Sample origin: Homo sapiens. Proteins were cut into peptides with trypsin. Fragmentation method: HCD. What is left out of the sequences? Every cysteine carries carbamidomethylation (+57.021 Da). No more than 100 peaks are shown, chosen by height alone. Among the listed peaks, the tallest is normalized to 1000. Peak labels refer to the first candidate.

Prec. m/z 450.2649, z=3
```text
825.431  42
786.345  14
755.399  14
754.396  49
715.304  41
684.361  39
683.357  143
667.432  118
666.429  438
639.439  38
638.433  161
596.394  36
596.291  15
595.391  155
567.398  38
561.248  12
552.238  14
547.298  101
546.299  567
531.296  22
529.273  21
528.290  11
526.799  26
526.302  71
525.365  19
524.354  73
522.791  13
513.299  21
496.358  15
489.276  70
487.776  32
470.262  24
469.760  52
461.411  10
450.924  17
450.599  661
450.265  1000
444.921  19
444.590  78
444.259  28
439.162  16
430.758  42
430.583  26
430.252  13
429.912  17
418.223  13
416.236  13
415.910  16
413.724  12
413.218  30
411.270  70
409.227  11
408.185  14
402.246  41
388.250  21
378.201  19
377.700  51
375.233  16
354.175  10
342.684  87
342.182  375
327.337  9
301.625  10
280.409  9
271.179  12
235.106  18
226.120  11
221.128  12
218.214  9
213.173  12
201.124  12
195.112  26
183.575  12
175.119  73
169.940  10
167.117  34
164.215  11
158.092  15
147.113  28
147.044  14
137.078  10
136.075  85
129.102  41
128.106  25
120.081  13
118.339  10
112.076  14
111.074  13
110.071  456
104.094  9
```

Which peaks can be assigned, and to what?
y1 at 175.119, y3 at 375.233, y4 at 489.276, y5 at 546.299, y6 at 683.357, y6^2 at 342.182, y7 at 754.396, y7^2 at 377.700, y8 at 825.431, y8^2 at 413.218, y9^2 at 469.760, y10^2 at 526.302, b3 at 411.270, b4 at 524.354, b5 at 595.391, b6 at 666.429, b7^2 at 402.246, b8^2 at 430.758, b9^2 at 487.776, b10^2 at 531.296, y1-17 at 158.092, y2-17 at 271.179, y5-18 at 528.290, y5-17 at 529.273, a4 at 496.358, a5 at 567.398, a6 at 638.433, p-18^3 at 444.259, p-17^3 at 444.590, p^3 at 450.265, internal SL at 201.124, immonium H at 110.071, immonium H isotope at 111.074, y6^2 isotope at 342.684, y7^2 isotope at 378.201, p-17^3 isotope at 444.921, p^3 isotope at 450.599, y9^2 isotope at 470.262, y10^2 isotope at 526.799, y5 isotope at 547.298, b5 isotope at 596.394, a6 isotope at 639.439, b6 isotope at 667.432, y6 isotope at 684.361, y7 isotope at 755.399

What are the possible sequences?
[+42.0106]-RVLIAAHGNSLR
Confidence: 99%

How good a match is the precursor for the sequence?
Expected m/z 450.2651; deviation -0.5 ppm.